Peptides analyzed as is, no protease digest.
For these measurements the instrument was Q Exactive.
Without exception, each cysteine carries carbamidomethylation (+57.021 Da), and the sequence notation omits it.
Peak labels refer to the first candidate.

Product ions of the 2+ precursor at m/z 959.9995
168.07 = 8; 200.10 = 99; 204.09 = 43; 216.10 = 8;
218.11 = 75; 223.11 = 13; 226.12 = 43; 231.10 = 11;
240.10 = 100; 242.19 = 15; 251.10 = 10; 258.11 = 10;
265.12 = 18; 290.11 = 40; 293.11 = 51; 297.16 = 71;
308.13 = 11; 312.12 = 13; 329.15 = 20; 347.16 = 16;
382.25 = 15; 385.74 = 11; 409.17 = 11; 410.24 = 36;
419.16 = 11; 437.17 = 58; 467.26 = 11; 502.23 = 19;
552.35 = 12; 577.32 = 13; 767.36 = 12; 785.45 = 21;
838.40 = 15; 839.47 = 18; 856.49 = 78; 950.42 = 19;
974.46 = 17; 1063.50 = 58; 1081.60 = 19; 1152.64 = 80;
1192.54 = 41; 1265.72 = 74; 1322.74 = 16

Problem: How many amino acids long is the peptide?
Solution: Residues: 18.

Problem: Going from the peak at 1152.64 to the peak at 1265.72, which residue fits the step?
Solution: Observed 113.08, residue mass 113.08, matched to leucine or isoleucine (L/I).

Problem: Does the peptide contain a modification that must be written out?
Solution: None.

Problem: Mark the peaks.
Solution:
- 200.10: y2-18
- 218.11: y2
- 242.19: b2
- 290.11: int. GSY-18
- 297.16: int. APQ
- 308.13: int. GSY
- 329.15: y3-18
- 347.16: y3
- 410.24: int. PQAI
- 437.17: int. GSYE
- 467.26: int. PQAIG
- 552.35: b5-18
- 767.36: y7
- 785.45: b7
- 838.40: y8
- 839.47: b8-17
- 856.49: b8
- 1063.50: y10
- 1081.60: b10
- 1152.64: b11
- 1265.72: b12
- 1322.74: b13

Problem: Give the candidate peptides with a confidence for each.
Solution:
* IKINTTNAPQAIGSYEQA (0.99)